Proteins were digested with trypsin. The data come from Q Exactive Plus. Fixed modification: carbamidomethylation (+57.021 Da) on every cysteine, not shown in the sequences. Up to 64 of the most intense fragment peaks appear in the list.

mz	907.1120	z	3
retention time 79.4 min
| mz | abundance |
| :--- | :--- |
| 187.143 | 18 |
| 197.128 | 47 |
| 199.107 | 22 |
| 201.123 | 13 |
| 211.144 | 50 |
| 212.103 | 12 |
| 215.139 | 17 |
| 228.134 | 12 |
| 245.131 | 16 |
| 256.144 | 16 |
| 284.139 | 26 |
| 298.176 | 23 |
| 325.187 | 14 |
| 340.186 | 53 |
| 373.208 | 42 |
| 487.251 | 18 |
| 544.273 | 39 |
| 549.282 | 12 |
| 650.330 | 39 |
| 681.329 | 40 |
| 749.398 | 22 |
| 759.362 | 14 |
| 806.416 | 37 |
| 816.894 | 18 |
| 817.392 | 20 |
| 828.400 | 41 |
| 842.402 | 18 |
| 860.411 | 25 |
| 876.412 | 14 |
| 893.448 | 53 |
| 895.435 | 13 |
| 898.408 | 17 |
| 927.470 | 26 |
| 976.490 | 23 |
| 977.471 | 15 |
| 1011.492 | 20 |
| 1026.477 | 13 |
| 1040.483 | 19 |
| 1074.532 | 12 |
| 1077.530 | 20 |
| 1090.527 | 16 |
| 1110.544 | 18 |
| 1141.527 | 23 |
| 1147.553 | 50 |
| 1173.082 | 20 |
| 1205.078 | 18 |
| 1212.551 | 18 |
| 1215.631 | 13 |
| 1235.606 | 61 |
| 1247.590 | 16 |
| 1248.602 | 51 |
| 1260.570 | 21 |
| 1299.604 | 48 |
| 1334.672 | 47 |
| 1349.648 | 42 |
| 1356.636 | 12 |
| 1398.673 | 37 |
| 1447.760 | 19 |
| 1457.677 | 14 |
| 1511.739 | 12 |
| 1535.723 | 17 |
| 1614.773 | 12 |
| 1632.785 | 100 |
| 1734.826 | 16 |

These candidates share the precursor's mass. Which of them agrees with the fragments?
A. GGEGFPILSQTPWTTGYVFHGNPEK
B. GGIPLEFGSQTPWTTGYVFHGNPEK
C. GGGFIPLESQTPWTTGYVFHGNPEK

Candidate B: GGIPLEFGSQTPWTTGYVFHGNPEK.

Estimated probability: 0.99
Annotation: 373.208 (y3), 487.251 (y4), 544.273 (y5), 681.329 (y6), 828.400 (y7), 927.470 (y8), 1090.527 (y9), 1147.553 (y10), 1248.602 (y11), 1349.648 (y12), 1535.723 (y13), 1632.785 (y14), 816.894 (y14 2+), 1141.527 (y20 2+), 228.134 (b3), 325.187 (b4), 759.362 (y13-H2O 2+), 1614.773 (y14-H2O), 340.186 (int. PLE), 817.392 (y14 2+ isotope)